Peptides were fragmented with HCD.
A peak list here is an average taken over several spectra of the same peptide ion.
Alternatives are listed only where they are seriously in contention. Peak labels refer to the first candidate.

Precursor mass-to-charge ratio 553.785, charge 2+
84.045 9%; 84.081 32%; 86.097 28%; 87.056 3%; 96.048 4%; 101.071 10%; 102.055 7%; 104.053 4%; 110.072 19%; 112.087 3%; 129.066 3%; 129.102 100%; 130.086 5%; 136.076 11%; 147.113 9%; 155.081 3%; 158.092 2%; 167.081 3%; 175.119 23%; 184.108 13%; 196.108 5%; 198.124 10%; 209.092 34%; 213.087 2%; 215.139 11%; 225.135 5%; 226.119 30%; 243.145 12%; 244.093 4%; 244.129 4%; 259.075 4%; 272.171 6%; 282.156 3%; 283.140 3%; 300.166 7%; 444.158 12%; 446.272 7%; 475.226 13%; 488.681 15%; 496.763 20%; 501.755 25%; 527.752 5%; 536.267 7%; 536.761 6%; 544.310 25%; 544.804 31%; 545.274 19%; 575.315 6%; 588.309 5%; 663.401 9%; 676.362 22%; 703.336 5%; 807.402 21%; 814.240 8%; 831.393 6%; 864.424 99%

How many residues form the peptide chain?
Residues: 10.

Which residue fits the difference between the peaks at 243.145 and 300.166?
Observed 57.021, residue mass 57.021, matched to glycine (G).

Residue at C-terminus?
It is arginine (R).

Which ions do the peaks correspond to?
84.05 -> imm(E-H2O), 84.08 -> imm(K-NH3), 87.06 -> a1, 102.06 -> imm(E), 104.05 -> imm(M), 112.09 -> imm(R-NH3), 158.09 -> y1-NH3, 175.12 -> y1, 225.14 -> b2-H2O, 226.12 -> b2-NH3, 243.15 -> b2, 272.17 -> a3, 282.16 -> b3-H2O, 283.14 -> b3-NH3, 300.17 -> b3, 446.27 -> y4, 496.76 -> y9^2, 545.27 -> parent-NH3^2, 575.32 -> y5, 676.36 -> y6, 807.40 -> y7, 864.42 -> y8

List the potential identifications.
NKGMTETVAR
Reliability: 99%
Lower-ranked matches: nothing close

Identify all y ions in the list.
y1, y4, y5, y6, y7, y8 and y9.